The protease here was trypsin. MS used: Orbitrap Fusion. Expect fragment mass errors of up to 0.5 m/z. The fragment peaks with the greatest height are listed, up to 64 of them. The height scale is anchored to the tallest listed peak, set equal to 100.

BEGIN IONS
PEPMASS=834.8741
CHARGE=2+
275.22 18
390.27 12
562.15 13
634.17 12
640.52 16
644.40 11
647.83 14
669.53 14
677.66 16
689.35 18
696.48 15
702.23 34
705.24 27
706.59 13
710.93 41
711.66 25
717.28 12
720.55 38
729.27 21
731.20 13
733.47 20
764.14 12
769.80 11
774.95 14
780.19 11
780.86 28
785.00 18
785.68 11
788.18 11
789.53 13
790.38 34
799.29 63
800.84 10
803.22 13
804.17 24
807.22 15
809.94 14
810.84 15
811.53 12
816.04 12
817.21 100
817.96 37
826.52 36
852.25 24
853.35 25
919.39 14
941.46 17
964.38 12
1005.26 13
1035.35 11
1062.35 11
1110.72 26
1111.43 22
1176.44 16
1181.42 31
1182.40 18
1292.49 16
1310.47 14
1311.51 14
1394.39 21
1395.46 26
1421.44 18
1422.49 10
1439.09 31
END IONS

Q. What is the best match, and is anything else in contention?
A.
1. MVQEAEEFADEDKK, probability 99%

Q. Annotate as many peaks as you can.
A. 275.22 y2+ | 390.27 y3+ | 634.17 y5+ | 705.24 y6+ | 710.93 y12-H2O++ | 799.29 b7-H2O+ | 817.21 b7+ | 852.25 y7+ | 964.38 b8+ | 1035.35 b9+ | 1181.42 y10+ | 1182.40 y10+ isotope | 1292.49 y11-H2O+ | 1310.47 y11+ | 1311.51 y11+ isotope | 1394.39 b12+ | 1421.44 y12-NH3+ | 1422.49 y12-NH3+ isotope